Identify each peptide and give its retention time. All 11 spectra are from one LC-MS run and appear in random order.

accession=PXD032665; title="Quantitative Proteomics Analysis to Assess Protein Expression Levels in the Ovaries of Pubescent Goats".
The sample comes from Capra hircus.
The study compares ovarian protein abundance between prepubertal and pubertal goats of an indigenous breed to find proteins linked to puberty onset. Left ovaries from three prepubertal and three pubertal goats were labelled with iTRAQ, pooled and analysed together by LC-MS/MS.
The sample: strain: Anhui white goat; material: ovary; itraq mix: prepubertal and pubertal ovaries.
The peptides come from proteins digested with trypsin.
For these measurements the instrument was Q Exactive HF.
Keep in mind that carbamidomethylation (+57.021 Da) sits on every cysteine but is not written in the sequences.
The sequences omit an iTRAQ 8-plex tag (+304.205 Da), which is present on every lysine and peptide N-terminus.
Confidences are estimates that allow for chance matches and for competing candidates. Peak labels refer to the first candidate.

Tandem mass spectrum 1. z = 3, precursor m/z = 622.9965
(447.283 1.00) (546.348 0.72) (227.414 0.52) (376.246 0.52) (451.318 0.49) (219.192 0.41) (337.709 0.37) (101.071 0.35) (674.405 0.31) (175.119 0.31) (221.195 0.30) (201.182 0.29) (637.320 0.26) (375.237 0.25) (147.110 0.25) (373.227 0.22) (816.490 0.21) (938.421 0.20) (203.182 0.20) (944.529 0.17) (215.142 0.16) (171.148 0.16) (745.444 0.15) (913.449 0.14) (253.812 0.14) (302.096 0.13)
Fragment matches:
| m/z | ion |
|---|---|
| 175.119 | y1 +R |
| 375.237 | y3 +TV |
| 637.320 | y5 +FD |
| 938.421 | y8 +ADD |
| 376.246 | b1 +A |
| 447.283 | b2 +A |
| 546.348 | b3 +V |
| 674.405 | b4 +Q |
| 745.444 | b5 +A |
| 816.490 | b6 +A |
| 302.096 | int(ADD) |
| 101.071 | Imm-Q |
Peptide call: AAVQAALADDFDTVR
Match confidence: 99%
Eluted at 49.5 min

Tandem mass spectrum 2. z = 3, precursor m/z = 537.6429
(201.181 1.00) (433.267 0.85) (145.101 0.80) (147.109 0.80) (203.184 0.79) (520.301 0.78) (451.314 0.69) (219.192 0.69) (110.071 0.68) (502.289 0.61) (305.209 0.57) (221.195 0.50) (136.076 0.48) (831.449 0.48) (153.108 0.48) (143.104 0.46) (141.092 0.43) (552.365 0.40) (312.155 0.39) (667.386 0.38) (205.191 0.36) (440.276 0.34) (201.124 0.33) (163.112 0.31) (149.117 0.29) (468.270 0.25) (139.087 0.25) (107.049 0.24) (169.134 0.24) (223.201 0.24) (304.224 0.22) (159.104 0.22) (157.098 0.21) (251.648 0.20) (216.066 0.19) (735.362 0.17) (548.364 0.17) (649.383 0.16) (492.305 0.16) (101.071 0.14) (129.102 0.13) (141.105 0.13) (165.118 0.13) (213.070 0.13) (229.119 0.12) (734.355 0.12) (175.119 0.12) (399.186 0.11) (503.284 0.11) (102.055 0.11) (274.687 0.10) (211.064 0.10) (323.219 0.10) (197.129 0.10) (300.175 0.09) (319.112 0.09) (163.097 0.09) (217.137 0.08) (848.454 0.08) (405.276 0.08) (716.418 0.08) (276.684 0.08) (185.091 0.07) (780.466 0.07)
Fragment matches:
| m/z | ion |
|---|---|
| 451.314 | y1 +K |
| 552.365 | y2 +T |
| 276.684 | y2++ |
| 667.386 | y3 +D |
| 780.466 | y4 +I |
| 433.267 | b1 +Q |
| 520.301 | b2 +S |
| 716.418 | b4 +PV |
| 831.449 | b5 +D |
| 649.383 | y3-H2O |
| 502.289 | b2-H2O |
| 405.276 | a1 |
| 492.305 | a2 |
| 312.155 | int(PVD) |
| 399.186 | int(SPVD) |
| 101.071 | Imm-Q |
| 305.209 | tag ion |
Peptide call: QSPVDIDTK
Match confidence: 99%
Eluted at 31.5 min

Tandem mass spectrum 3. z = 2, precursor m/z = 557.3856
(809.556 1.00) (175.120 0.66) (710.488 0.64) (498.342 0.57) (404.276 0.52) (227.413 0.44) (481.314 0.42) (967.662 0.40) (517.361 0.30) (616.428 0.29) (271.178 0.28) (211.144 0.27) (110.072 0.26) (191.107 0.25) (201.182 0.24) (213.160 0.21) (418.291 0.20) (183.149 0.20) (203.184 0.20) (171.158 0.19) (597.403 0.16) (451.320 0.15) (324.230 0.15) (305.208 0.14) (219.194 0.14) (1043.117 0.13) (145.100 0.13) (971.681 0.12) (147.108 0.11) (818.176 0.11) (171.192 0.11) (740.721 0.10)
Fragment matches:
| m/z | ion |
|---|---|
| 175.120 | y1 +R |
| 498.342 | y4 +PLL |
| 597.403 | y5 +V |
| 710.488 | y6 +L |
| 404.276 | b1 +V |
| 517.361 | b2 +L |
| 616.428 | b3 +V |
| 271.178 | y2-NH3 |
| 481.314 | y4-NH3 |
| 183.149 | int(PL-CO) |
| 211.144 | int(PL) |
| 213.160 | int(LV) |
| 305.208 | tag ion |
Peptide call: VLVPLLR
Match confidence: 90%
Eluted at 52.7 min

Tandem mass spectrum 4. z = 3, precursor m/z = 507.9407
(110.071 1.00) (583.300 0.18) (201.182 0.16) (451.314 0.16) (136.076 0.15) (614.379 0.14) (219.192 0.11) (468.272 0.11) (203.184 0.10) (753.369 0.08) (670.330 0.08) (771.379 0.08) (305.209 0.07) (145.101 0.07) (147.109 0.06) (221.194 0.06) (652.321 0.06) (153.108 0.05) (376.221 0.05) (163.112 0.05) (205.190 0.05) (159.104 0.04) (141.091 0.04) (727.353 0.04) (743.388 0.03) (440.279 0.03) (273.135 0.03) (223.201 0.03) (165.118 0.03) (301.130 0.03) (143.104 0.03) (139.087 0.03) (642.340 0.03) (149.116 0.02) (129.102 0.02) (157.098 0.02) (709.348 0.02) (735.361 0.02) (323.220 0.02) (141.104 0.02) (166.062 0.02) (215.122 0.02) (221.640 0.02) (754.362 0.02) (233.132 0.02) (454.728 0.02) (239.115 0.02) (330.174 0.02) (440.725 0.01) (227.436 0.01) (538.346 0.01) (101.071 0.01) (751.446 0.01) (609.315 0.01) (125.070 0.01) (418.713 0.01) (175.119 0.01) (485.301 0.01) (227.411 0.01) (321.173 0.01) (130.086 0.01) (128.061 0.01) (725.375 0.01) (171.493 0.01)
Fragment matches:
| m/z | ion |
|---|---|
| 451.314 | y1 +K |
| 614.379 | y2 +Y |
| 751.446 | y3 +H |
| 376.221 | y3++ |
| 468.272 | b1 +Y |
| 583.300 | b2 +D |
| 670.330 | b3 +S |
| 771.379 | b4 +T |
| 454.728 | b5++ +H |
| 652.321 | b3-H2O |
| 753.369 | b4-H2O |
| 440.279 | a1 |
| 642.340 | a3 |
| 743.388 | a4 |
| 239.115 | int(TH) |
| 273.135 | int(HY-CO) |
| 301.130 | int(HY) |
| 110.071 | Imm-H |
| 136.076 | Imm-Y |
| 305.209 | tag ion |
Peptide call: YDSTHYK
Match confidence: 98%
Eluted at 23.1 min

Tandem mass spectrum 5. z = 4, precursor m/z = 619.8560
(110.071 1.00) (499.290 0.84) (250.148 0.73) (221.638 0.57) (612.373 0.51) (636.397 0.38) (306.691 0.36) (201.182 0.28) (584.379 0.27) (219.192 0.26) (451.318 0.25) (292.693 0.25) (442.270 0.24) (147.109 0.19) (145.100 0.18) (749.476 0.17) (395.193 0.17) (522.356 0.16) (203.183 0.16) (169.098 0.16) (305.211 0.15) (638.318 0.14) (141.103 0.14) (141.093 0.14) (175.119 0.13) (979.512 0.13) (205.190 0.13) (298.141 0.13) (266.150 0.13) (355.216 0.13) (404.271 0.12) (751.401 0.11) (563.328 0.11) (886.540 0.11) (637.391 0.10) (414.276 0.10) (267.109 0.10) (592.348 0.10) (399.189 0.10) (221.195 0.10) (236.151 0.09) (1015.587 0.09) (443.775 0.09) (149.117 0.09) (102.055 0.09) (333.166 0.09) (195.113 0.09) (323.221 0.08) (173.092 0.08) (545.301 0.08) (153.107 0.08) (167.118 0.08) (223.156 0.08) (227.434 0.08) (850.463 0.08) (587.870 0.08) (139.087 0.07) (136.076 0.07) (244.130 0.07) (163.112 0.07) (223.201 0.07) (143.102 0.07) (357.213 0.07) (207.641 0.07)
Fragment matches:
| m/z | ion |
|---|---|
| 451.318 | y1 +K |
| 522.356 | y2 +A |
| 636.397 | y3 +N |
| 749.476 | y4 +I |
| 886.540 | y5 +H |
| 443.775 | y5++ |
| 1015.587 | y6 +E |
| 442.270 | b1 +H |
| 221.638 | b1++ |
| 499.290 | b2 +G |
| 250.148 | b2++ |
| 612.373 | b3 +L |
| 306.691 | b3++ |
| 355.216 | b4++ +P |
| 545.301 | b8-H2O++ |
| 414.276 | a1 |
| 584.379 | a3 |
| 141.103 | int(PA-CO) |
| 167.118 | int(PP-CO) |
| 169.098 | int(PA) |
| 173.092 | int(TA) |
| 195.113 | int(PP) |
| 244.130 | int(TAA) |
| 266.150 | int(PPA) |
| 267.109 | int(EH) |
| 298.141 | int(PAE) |
| 357.213 | int(TAAL) |
| 395.193 | int(PPAE) |
| 102.055 | Imm-E |
| 110.071 | Imm-H |
| 305.211 | tag ion |
Peptide call: HGLPPAETAALVEHINAK
Match confidence: 99%
Eluted at 40.5 min

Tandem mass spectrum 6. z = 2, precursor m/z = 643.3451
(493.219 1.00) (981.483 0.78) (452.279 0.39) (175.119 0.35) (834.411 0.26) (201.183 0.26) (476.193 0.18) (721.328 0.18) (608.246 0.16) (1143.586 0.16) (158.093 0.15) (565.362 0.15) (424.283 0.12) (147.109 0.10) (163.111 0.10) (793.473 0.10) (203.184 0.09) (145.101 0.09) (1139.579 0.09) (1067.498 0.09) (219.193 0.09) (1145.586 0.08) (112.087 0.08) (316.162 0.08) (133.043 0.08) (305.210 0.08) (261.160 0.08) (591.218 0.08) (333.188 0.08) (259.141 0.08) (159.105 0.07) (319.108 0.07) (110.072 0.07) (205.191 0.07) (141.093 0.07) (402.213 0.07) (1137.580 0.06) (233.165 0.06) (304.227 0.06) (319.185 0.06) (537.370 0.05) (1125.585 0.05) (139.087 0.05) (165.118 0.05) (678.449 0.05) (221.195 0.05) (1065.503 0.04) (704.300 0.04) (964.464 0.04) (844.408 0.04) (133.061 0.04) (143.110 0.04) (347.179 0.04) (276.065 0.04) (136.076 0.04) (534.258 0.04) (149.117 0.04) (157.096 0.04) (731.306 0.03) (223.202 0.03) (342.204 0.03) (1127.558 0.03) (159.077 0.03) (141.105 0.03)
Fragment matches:
| m/z | ion |
|---|---|
| 175.119 | y1 +R |
| 333.188 | y3 +GT |
| 493.219 | y4 +C |
| 608.246 | y5 +D |
| 721.328 | y6 +L |
| 834.411 | y7 +L |
| 452.279 | b1 +F |
| 565.362 | b2 +L |
| 678.449 | b3 +L |
| 793.473 | b4 +D |
| 158.093 | y1-NH3 |
| 259.141 | y2-NH3 |
| 316.162 | y3-NH3 |
| 476.193 | y4-NH3 |
| 591.218 | y5-NH3 |
| 704.300 | y6-NH3 |
| 424.283 | a1 |
| 537.370 | a2 |
| 159.077 | int(GT) |
| 276.065 | int(DC) |
| 319.108 | int(CGT) |
| 342.204 | int(LLD) |
| 112.087 | Imm-R-NH3 |
| 133.043 | Imm-C(cam) |
| 305.210 | tag ion |
Peptide call: FLLDCGTR
Match confidence: 99%
Eluted at 41.5 min

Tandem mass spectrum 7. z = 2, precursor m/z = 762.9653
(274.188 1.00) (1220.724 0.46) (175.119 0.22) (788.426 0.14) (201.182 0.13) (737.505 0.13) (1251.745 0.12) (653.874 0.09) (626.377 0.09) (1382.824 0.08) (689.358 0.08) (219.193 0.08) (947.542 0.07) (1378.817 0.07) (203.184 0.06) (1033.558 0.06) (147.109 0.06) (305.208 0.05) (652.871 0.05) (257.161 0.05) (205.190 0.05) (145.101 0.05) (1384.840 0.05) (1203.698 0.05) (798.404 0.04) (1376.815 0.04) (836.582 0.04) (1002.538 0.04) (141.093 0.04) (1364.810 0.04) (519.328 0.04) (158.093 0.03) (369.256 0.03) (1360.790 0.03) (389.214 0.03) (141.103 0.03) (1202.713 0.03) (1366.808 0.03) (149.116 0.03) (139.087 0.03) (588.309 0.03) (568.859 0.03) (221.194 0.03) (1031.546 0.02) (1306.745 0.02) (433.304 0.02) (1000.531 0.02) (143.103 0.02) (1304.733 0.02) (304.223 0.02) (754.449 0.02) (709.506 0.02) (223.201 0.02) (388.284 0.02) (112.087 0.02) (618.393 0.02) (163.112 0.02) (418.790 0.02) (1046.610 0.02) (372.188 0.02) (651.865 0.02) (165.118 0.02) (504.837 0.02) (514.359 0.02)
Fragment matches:
| m/z | ion |
|---|---|
| 175.119 | y1 +R |
| 274.188 | y2 +V |
| 389.214 | y3 +D |
| 588.309 | y5 +AQ |
| 689.358 | y6 +T |
| 788.426 | y7 +V |
| 737.505 | b1 +K |
| 836.582 | b2 +V |
| 504.837 | b4++ +TA |
| 568.859 | b5++ +Q |
| 1251.745 | b6 +D |
| 626.377 | b6++ |
| 158.093 | y1-NH3 |
| 257.161 | y2-NH3 |
| 372.188 | y3-NH3 |
| 754.449 | precursor-NH3++ |
| 112.087 | Imm-R-NH3 |
Peptide call: KVTAQDVR
Match confidence: 99%
Eluted at 23.4 min

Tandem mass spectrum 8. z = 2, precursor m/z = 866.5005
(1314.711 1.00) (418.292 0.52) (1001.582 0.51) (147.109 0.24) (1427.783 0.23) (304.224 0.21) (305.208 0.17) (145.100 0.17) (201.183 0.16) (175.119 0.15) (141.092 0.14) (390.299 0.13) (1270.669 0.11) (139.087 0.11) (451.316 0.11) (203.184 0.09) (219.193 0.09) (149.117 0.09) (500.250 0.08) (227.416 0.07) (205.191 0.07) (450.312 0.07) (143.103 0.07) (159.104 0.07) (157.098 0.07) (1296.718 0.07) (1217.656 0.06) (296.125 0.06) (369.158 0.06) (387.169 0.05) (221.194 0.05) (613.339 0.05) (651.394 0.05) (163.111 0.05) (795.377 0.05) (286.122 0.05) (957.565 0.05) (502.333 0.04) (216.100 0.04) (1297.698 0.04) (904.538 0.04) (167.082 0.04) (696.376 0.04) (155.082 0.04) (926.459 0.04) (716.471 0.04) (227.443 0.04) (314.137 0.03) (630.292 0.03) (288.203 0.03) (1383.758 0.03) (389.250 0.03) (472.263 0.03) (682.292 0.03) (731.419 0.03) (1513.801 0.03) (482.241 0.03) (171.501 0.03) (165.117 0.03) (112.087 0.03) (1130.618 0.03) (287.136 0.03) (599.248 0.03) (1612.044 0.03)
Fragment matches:
| m/z | ion |
|---|---|
| 175.119 | y1 +R |
| 288.203 | y2 +I |
| 389.250 | y3 +T |
| 502.333 | y4 +L |
| 716.471 | y6 +TL |
| 904.538 | y8 +GM |
| 1001.582 | y9 +P |
| 1130.618 | y10 +E |
| 1217.656 | y11 +S |
| 1314.711 | y12 +P |
| 418.292 | b1 +L |
| 731.419 | b4 +PSE |
| 1296.718 | y12-H2O |
| 1297.698 | y12-NH3 |
| 390.299 | a1 |
| 155.082 | int(PG) |
| 286.122 | int(PGM) |
| 296.125 | int(PSE-H2O) |
| 314.137 | int(PSE) |
| 387.169 | int(PGMT) |
| 500.250 | int(PGMTL) |
| 599.248 | int(PSEPGM) |
| 613.339 | int(PGMTLL) |
| 112.087 | Imm-R-NH3 |
Peptide call: LPSEPGMTLLTIR
Match confidence: 99%
Eluted at 53.9 min

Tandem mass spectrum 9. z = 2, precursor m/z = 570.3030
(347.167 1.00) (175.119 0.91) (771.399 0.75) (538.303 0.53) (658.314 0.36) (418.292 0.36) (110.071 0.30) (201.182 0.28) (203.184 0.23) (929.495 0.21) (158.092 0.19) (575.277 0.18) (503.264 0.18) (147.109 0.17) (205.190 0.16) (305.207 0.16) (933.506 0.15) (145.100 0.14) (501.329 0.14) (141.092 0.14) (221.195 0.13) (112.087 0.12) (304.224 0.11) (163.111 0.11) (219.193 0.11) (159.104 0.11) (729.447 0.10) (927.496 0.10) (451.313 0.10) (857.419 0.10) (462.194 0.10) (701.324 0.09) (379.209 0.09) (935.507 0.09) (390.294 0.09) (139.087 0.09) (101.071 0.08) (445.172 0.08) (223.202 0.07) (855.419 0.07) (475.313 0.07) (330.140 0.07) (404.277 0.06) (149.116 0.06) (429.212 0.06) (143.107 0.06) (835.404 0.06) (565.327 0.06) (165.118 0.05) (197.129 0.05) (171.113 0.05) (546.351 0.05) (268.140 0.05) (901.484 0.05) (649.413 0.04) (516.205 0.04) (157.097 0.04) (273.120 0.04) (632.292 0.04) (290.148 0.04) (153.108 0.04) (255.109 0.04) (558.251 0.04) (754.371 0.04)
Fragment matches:
| m/z | ion |
|---|---|
| 175.119 | y1 +R |
| 290.148 | y2 +D |
| 347.167 | y3 +G |
| 462.194 | y4 +D |
| 575.277 | y5 +L |
| 418.292 | b1 +L |
| 565.327 | b2 +M[Oxidation] |
| 158.092 | y1-NH3 |
| 273.120 | y2-NH3 |
| 330.140 | y3-NH3 |
| 445.172 | y4-NH3 |
| 558.251 | y5-NH3 |
| 658.314 | y6-CH4SO |
| 729.447 | b4-CH4SO |
| 538.303 | precursor-CH4SO++ |
| 112.087 | Imm-R-NH3 |
Peptide call: LM[Oxidation]LDGDR
Match confidence: 99%
Eluted at 31.1 min

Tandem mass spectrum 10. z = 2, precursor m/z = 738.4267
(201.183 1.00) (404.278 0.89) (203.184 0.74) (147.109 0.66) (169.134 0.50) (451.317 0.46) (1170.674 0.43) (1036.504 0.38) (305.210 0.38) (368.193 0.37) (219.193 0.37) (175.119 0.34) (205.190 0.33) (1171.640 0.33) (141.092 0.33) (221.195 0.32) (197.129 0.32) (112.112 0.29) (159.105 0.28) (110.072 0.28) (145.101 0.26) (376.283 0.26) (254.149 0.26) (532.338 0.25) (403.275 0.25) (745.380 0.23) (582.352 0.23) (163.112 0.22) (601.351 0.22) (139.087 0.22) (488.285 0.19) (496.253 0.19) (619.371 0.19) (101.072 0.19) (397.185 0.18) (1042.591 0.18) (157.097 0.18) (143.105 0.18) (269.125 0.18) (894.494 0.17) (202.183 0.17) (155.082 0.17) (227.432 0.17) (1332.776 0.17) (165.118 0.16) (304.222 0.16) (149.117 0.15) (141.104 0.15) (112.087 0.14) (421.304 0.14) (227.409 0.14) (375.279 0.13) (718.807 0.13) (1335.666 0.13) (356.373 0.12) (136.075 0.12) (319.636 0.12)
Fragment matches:
| m/z | ion |
|---|---|
| 451.317 | y1 +K |
| 582.352 | y2 +M |
| 404.278 | b1 +V |
| 532.338 | b2 +Q |
| 619.371 | b3 +S |
| 894.494 | b5 +FQ |
| 601.351 | b3-H2O |
| 376.283 | a1 |
| 101.072 | Imm-Q |
| 305.210 | tag ion |
Peptide call: VQSFQMK
Match confidence: 90%
Eluted at 36.2 min

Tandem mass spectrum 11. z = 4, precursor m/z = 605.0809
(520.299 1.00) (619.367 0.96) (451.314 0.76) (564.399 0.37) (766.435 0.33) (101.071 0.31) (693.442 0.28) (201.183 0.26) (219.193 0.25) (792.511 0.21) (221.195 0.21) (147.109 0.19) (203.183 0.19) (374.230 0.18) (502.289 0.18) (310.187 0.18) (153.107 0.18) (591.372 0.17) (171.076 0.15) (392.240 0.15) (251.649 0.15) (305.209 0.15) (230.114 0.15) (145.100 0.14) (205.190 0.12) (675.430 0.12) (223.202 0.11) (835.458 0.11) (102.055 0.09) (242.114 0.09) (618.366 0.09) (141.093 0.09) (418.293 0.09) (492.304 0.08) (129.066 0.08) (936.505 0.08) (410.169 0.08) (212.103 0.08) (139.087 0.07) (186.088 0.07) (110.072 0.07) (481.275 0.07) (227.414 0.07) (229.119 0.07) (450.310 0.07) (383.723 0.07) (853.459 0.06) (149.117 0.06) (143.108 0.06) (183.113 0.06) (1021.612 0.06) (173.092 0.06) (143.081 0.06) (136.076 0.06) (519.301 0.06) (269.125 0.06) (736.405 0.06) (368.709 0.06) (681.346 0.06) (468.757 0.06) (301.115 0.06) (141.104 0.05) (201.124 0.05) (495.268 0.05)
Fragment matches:
| m/z | ion |
|---|---|
| 451.314 | y1 +K |
| 564.399 | y2 +I |
| 693.442 | y3 +E |
| 792.511 | y4 +V |
| 1021.612 | y6 +TQ |
| 392.240 | b1 +S |
| 520.299 | b2 +Q |
| 619.367 | b3 +V |
| 766.435 | b4 +F |
| 853.459 | b5 +S |
| 675.430 | y3-H2O |
| 502.289 | b2-H2O |
| 835.458 | b5-H2O |
| 936.505 | b6-H2O |
| 492.304 | a2 |
| 591.372 | a3 |
| 143.081 | int(AA) |
| 173.092 | int(TA) |
| 186.088 | int(GQ) |
| 212.103 | int(QT-H2O) |
| 230.114 | int(QT) |
| 101.071 | Imm-Q |
| 102.055 | Imm-E |
| 305.209 | tag ion |
Peptide call: SQVFSTAADGQTQVEIK
Match confidence: 99%
Eluted at 40.8 min